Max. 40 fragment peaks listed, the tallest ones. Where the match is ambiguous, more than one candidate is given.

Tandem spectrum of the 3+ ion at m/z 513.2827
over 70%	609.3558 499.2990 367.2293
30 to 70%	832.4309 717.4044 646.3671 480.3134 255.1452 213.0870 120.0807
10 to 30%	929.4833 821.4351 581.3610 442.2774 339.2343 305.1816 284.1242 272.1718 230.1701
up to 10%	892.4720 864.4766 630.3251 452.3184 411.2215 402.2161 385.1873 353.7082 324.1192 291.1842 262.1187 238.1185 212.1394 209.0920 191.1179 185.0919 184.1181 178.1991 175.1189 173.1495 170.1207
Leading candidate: (tmt)-HLEPDAFGGLPR - very strong, 99%
Molecular formula: C67[13C]4H109N18[15N]O19
Theoretical neutral mass: 1536.8252 Da
Explained intensity: 94%
Bonds covered: 10 of 11
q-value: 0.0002
Protein's organism: Mus musculus
Measured neutral mass: 1536.826 Da
Peak identities:
120.0807	imm. F
175.1189	y1
184.1181	b1++
185.0919	int PD-CO
213.0870	int PD
230.1701	cleaved tag
255.1452	y2-NH3
262.1187	int FGG
272.1718	y2
284.1242	int PDA
305.1816	b3++
339.2343	a1
353.7082	b4++
367.2293	b1
402.2161	b5-H2O++
411.2215	b5++
442.2774	y4
452.3184	a2
480.3134	b2
499.2990	y5
581.3610	a3
609.3558	b3
646.3671	y6
717.4044	y7
821.4351	b5
832.4309	y8
864.4766	a6
892.4720	b6
929.4833	y9

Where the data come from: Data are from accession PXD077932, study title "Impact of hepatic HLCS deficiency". Derived from Mus musculus. Recorded for this sample: run type: fraction series; material: liver; genotype: Hlcs floxed; time: 24 h fasted; tmt mix: eGFP-injected control and iCre-injected Hlcs liver knockout; fraction: 13. The digesting enzyme was trypsin. Note that the data were acquired on Orbitrap Fusion Lumos with HCD fragmentation.